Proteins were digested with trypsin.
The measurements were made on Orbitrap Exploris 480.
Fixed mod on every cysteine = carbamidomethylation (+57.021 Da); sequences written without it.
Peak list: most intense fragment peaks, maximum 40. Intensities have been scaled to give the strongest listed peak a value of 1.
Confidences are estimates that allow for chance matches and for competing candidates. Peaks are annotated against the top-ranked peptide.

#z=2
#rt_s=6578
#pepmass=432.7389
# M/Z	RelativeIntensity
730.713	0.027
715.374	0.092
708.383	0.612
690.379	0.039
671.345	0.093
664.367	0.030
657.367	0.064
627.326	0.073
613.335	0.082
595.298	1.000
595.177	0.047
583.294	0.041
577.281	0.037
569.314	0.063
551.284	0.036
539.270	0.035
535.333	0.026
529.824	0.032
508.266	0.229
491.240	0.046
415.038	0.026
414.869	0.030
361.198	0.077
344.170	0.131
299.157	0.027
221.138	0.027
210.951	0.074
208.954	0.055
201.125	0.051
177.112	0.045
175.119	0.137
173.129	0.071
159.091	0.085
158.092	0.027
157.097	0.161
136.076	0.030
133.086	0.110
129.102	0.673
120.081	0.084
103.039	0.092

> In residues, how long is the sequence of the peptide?
The peptide has 7 residues.

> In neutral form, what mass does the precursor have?
Take the m/z, subtract 1.00728, multiply what remains by 2, and you get 863.463 Da.

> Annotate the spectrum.
* 175.12 = y1 +R
* 361.20 = y2 +W
* 508.27 = y3 +F
* 595.30 = y4 +S
* 708.38 = y5 +I
* 157.10 = b2 +GV
* 158.09 = y1-NH3
* 344.17 = y2-NH3
* 491.24 = y3-NH3
* 690.38 = y5-H2O
* 129.10 = a2
* 173.13 = int IS-CO
* 201.13 = int IS
* 120.08 = F immonium
* 159.09 = W immonium

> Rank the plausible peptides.
GVISFWR
Certainty: 0.99